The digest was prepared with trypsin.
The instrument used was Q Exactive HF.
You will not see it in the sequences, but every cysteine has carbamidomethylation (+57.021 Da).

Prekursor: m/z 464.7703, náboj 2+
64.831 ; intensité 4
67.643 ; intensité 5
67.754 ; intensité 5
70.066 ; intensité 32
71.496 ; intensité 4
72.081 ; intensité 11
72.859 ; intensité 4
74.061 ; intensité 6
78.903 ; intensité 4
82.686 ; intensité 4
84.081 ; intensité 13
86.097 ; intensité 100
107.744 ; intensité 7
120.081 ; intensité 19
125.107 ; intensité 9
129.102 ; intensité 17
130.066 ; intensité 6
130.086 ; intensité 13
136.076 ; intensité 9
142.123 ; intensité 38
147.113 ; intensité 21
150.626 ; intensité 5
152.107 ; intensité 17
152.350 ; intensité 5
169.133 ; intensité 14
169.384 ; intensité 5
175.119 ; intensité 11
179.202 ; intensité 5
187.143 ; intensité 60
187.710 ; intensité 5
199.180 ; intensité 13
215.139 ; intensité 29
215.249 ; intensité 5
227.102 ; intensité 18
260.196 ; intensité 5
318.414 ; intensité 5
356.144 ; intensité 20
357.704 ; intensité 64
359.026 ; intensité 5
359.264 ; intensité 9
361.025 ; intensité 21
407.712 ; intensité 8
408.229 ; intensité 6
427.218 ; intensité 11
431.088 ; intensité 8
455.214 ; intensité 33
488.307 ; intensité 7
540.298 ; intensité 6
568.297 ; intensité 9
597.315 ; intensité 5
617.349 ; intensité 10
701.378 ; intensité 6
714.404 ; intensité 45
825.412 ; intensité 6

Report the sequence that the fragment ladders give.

The precursor appears at m/z 464.7703 with charge 2+; its neutral mass is 927.526 Da.

For the y series, read from the C-terminus and start from water plus a proton (19.018):
y1 147.113: +128.095 = K
y2 260.196: +113.083 = L/I
y3 359.264: +99.068 = V
y4 488.307: +129.043 = E
y5 617.349: +129.042 = E
y6 714.404: +97.055 = P
From the last y ion up to MH+: 214.13 = tentatively L/I + T, order unknown

Result: {214.13}PEEVLK, incomplete where a mass is shown. Read L as L or I.

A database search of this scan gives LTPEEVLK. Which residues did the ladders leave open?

The gap of 214.13 is LT, calculated 214.132.
Calculated mass 927.528 Da; observed 927.526 Da.

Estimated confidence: firm, 99%
Matched peaks:
mz,ion
70.066,imm(P)
72.081,imm(V)
74.061,imm(T)
84.081,imm(K-NH3)
86.097,imm(L/I)
129.102,y1-H2O
130.086,y1-NH3
147.113,y1
187.143,a2
215.139,b2
227.102,int PE
260.196,y2
356.144,int PEE
357.704,y6++
359.264,y3
408.229,y7++
455.214,int PEEV
488.307,y4
568.297,int PEEVL
617.349,y5
714.404,y6